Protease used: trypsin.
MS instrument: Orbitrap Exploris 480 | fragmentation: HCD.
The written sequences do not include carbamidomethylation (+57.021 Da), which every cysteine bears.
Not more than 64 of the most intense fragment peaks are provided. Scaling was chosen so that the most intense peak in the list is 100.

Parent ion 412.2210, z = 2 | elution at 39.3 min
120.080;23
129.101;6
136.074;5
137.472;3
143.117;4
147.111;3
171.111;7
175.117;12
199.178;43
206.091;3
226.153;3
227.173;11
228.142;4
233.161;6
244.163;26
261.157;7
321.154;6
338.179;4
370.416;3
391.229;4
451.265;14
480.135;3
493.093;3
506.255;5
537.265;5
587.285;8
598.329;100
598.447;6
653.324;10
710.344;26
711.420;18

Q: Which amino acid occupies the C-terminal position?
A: Lysine [K].

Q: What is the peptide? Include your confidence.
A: LGFDFPK - confident

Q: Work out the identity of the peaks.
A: y2 at 244.163; y6 at 710.344; Imm-F at 120.080; y5 at 653.324; b2 at 171.111; y1-H2O at 129.101; y4 at 506.255; y3 at 391.229; a2 at 143.117; y1 at 147.111; y2-H2O at 226.153

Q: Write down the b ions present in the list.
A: b2.

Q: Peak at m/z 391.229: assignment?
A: It is y3 at m/z 391.229: the last 3 residues (FPK), charge 1+.

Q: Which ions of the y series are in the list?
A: y1, y2, y3, y4, y5 and y6.

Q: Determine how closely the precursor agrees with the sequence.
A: The m/z calculates to 412.2211, so the error is -0.2 ppm.